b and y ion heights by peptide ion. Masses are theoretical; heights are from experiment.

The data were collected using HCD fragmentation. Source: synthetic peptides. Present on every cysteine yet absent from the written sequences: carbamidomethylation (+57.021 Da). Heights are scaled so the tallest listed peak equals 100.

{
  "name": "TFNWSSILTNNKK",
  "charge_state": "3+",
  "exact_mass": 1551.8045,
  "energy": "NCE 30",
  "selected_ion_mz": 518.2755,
  "mzs": [147.113, 249.123, 359.216, 363.166, 459.274, 502.790, 503.294, 595.830, 604.341, 652.852, 717.425, 726.386, 830.509, 917.541, 1004.573],
  "intensities": [14, 37, 9, 7, 5, 22, 14, 39, 41, 100, 45, 24, 12, 27, 46],
  "annotation": ["y1", "b2", "y6 2+", "b3", "y8 2+", "y9 2+", "y4", "y10 2+", "y5", "y11 2+", "y6", "y12 2+", "y7", "y8", "y9"]
}

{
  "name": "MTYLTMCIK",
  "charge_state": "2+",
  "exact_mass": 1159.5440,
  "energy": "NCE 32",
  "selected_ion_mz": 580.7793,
  "mzs": [147.113, 233.095, 260.197, 396.159, 420.228, 509.243, 551.268, 610.291, 652.316, 765.400, 928.463, 1029.511],
  "intensities": [10, 38, 10, 9, 38, 2, 33, 1, 100, 75, 88, 38],
  "annotation": ["y1", "b2", "y2", "b3", "y3", "b4", "y4", "b5", "y5", "y6", "y7", "y8"]
}

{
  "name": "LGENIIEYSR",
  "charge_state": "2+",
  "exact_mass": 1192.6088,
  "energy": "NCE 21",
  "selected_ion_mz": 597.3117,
  "mzs": [171.113, 175.119, 262.151, 300.155, 334.174, 390.716, 414.198, 425.214, 447.738, 512.259, 527.282, 540.770, 554.257, 640.366, 667.341, 769.409, 780.425, 894.468, 932.472, 1019.504, 1023.511, 1080.532],
  "intensities": [9, 3, 10, 12, 1, 1, 17, 19, 2, 11, 38, 4, 46, 12, 100, 5, 12, 15, 2, 1, 4, 11],
  "annotation": ["b2", "y1", "y2", "b3", "y5 2+", "y6 2+", "b4", "y3", "y7 2+", "y8 2+", "b5", "y9 2+", "y4", "b6", "y5", "b7", "y6", "y7", "b8", "b9", "y8", "y9"]
}

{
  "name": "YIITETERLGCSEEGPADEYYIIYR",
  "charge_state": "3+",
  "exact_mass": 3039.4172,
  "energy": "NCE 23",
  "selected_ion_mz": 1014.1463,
  "mzs": [175.119, 277.155, 338.182, 390.239, 451.266, 564.350, 651.822, 680.333, 727.414, 744.854, 869.901, 890.477, 918.428, 961.417, 1006.520, 1017.959, 1019.520, 1096.010, 1119.604, 1134.547, 1160.531, 1176.626, 1205.584, 1211.055, 1275.576, 1302.636, 1326.100, 1336.657, 1359.658, 1382.642, 1488.701, 1552.731, 1738.795],
  "intensities": [11, 89, 26, 28, 33, 16, 50, 29, 23, 7, 8, 17, 7, 14, 24, 8, 26, 16, 24, 25, 15, 15, 11, 41, 26, 46, 82, 16, 53, 100, 24, 12, 11],
  "annotation": ["y1", "b2", "y2", "b3", "y3", "y4", "y10 2+", "y11 2+", "y5", "y12 2+", "b15 2+", "y6", "b16 2+", "y16 2+", "b8", "y17 2+", "y7", "y18 2+", "b9", "y8", "y19 2+", "b10", "y9", "y20 2+", "y21 2+", "y10", "y22 2+", "b11", "y11", "y23 2+", "y12", "b13", "b15"]
}

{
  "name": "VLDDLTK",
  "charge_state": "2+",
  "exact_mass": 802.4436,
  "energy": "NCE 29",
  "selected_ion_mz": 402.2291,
  "mzs": [147.113, 213.160, 248.160, 328.187, 352.695, 361.245, 443.214, 476.271, 591.298, 704.383],
  "intensities": [10, 15, 34, 1, 2, 17, 1, 18, 100, 85],
  "annotation": ["y1", "b2", "y2", "b3", "y6 2+", "y3", "b4", "y4", "y5", "y6"]
}

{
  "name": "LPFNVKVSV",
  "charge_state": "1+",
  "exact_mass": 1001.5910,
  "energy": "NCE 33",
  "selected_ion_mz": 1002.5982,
  "mzs": [211.144, 358.213, 432.282, 472.255, 531.350, 571.324, 699.419, 798.487, 885.519, 889.514],
  "intensities": [29, 17, 32, 100, 9, 74, 46, 54, 16, 7],
  "annotation": ["b2", "b3", "y4", "b4", "y5", "b5", "b6", "b7", "b8", "y8"]
}

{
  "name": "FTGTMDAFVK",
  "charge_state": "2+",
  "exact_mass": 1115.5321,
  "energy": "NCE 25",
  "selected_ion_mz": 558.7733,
  "mzs": [147.113, 249.123, 393.250, 407.193, 464.287, 485.239, 579.314, 710.354, 811.402, 868.423, 969.471],
  "intensities": [9, 35, 1, 2, 1, 2, 7, 12, 8, 100, 24],
  "annotation": ["y1", "b2", "y3", "b4", "y4", "y9 2+", "y5", "y6", "y7", "y8", "y9"]
}